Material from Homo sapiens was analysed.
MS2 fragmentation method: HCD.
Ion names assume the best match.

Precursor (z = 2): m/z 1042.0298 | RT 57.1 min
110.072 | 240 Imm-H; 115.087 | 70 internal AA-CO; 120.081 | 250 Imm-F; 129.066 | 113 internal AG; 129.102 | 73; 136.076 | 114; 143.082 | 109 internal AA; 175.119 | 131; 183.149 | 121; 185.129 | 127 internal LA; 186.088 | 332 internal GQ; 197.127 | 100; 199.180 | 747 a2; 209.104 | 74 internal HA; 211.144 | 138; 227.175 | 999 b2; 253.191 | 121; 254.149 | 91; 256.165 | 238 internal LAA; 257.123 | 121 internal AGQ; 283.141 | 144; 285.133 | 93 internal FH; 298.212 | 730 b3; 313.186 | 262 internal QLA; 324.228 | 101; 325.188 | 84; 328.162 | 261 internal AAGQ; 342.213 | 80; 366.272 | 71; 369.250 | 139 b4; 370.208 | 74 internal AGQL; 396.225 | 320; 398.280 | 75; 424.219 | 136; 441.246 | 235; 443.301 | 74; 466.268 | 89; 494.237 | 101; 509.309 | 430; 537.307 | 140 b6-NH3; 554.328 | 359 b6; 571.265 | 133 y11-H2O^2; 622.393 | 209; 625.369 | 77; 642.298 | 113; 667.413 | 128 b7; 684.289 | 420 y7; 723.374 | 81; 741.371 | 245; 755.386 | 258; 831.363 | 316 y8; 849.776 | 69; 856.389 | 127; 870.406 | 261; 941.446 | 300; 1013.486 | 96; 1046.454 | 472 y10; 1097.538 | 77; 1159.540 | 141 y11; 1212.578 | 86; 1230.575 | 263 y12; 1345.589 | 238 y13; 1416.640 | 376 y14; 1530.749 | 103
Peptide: LLAAGQLADALSQFHAAVDGD [firm, 99%]
PTMs: none | Chemical formula: C91H143N25O31 | Theoretical neutral mass: 2082.0382 Da | Matched intensity: 62% | Cleavages seen: 11 of 20 | Taxon: Homo sapiens | Neutral mass: 2082.045 Da | Order not shown by the fragments: G5-Q6, S12-Q13, H15-D21